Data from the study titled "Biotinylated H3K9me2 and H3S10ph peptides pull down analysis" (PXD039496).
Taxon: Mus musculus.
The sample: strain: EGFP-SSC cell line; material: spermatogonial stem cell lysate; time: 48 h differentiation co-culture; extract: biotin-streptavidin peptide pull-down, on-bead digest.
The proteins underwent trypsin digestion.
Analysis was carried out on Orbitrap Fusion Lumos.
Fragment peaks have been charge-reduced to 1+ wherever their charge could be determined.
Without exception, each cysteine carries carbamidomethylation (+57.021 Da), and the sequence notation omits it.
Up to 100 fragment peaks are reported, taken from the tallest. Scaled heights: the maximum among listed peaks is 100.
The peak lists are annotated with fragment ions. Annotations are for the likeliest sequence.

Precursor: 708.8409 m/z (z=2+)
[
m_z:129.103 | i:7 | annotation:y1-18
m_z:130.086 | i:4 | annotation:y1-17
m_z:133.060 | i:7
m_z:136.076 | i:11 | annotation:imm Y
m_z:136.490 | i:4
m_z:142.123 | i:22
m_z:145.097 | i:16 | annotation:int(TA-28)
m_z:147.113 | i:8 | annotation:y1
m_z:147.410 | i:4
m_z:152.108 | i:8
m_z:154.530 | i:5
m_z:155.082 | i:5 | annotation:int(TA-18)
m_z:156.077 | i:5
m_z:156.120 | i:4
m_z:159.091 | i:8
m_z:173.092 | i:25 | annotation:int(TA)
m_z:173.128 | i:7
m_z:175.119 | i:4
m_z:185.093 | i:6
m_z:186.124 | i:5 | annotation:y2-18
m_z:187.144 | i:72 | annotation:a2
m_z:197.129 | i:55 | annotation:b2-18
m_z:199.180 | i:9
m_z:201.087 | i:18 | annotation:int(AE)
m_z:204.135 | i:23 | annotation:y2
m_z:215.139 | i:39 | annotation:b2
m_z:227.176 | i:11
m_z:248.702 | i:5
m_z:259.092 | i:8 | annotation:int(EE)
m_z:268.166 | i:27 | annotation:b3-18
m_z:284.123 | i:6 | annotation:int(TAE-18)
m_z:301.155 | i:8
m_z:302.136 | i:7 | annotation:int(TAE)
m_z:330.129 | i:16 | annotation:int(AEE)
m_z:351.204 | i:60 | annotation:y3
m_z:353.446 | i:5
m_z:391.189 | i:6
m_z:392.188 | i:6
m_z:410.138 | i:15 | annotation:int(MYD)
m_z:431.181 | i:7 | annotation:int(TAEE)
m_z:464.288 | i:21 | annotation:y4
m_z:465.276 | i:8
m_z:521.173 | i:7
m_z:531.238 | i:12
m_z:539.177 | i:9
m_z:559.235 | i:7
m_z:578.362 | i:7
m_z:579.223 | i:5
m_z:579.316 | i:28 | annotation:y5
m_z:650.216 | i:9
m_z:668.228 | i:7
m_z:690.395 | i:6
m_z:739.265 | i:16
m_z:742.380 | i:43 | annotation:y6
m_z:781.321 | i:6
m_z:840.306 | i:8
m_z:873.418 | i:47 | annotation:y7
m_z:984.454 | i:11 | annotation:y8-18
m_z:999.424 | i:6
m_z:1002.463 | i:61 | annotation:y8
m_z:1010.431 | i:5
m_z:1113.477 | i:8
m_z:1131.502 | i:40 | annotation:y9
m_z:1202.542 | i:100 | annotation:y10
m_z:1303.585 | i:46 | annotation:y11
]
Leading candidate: ITAEEMYDIFGK, very strong, 99%
Mods: none; Formula: C64H97N13O21S; Precursor mass error: +2.1 ppm; Intensity explained: 76%; Backbone bonds with an ion: 11 of 11; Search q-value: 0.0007; Precursor neutral mass: 1415.667 Da; Stretches of unproven order: none